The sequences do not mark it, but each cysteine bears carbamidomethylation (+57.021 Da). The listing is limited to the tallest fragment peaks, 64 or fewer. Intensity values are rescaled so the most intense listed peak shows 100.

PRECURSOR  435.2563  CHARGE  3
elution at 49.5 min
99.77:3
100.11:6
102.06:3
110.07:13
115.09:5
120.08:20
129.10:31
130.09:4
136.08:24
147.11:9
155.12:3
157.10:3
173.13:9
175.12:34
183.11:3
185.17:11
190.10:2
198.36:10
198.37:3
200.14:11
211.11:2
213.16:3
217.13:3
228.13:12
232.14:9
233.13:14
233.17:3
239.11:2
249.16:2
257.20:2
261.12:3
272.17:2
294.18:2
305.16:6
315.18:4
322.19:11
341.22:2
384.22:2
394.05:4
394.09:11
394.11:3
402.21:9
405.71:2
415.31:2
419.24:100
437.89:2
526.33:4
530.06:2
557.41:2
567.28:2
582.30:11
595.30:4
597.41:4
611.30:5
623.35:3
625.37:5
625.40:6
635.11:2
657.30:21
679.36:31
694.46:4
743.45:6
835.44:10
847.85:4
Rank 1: INIKGVPYPFR
How sure: very strong
Mods: none | Theoretical neutral mass: 1302.7448 Da | Mass error: +1.7 ppm | Bond coverage: 9 of 10 | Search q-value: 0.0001 | Protein's organism: Schistosoma mansoni | Precursor neutral mass: 1302.747 Da | Order taken from the database: I1-N2
What each peak is: 419.24 (y3), 175.12 (y1), 679.36 (y5), 129.10 (internal GV-CO), 136.08 (Y immonium), 120.08 (F immonium), 233.13 (internal PY-CO), 228.13 (b2), 582.30 (y4), 322.19 (y2), 200.14 (a2), 835.44 (y7), 402.21 (y3-NH3), 305.16 (y2-NH3), 625.40 (b6), 597.41 (a6), 526.33 (b5), 261.12 (internal PY), 157.10 (internal GV), 341.22 (b3), 211.11 (b2-NH3)

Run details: Source species: Schistosoma mansoni. Sample details: material: esophageal fragment; time: adult, 45 days after mouse infection. The sample was digested using trypsin.